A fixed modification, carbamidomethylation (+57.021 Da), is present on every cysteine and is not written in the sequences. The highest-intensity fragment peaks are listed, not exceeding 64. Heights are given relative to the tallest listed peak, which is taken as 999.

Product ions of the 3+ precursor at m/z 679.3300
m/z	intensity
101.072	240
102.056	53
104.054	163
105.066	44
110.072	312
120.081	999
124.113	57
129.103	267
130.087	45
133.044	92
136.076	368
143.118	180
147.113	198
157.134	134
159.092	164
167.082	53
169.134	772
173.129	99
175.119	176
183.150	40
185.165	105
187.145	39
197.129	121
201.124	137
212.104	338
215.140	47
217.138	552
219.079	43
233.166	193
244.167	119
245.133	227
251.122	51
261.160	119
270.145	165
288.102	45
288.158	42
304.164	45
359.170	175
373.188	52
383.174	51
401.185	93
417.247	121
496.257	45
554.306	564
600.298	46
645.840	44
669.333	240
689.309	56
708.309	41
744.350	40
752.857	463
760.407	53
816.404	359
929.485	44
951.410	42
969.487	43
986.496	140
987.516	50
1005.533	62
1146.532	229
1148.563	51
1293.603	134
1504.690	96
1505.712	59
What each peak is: 175.119 (y1+); 304.164 (y2+); 417.247 (y3+); 554.306 (y4+); 669.333 (y5+); 816.404 (y6+); 929.485 (y7+); 986.496 (y8+); 1146.532 (y9+); 1293.603 (y10+); 1504.690 (y12+); 752.857 (y12++); 245.133 (b2+); 969.487 (y8-NH3+); 744.350 (y12-NH3++); 401.185 (b4-H2O+); 217.138 (a2+); 173.129 (int SL-CO); 201.124 (int SL); 212.104 (int PN); 219.079 (int MS); 233.166 (int IF-CO); 261.160 (int IF); 270.145 (int SSL-H2O); 288.158 (int SSL); 359.170 (int PNF); 689.309 (int PNFCGI); 102.056 (Imm-E); 104.054 (Imm-M); 110.072 (Imm-H); 120.081 (Imm-F); 133.044 (Imm-C(cam))
Shortlist: {"LMSSLPNFCGIFN(deam)HLER": 0.99}
PTMs: deamidation on N13
Elemental formula: C90H138N24O26S2
Precursor mass error: +1.3 ppm
Intensity explained: 64%
Observed mass: 2034.968 Da
Residues the ladder does not order: L1-M2, S3-L5, P6-N7

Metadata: Sample species: Homo sapiens. Precursors were fragmented using HCD.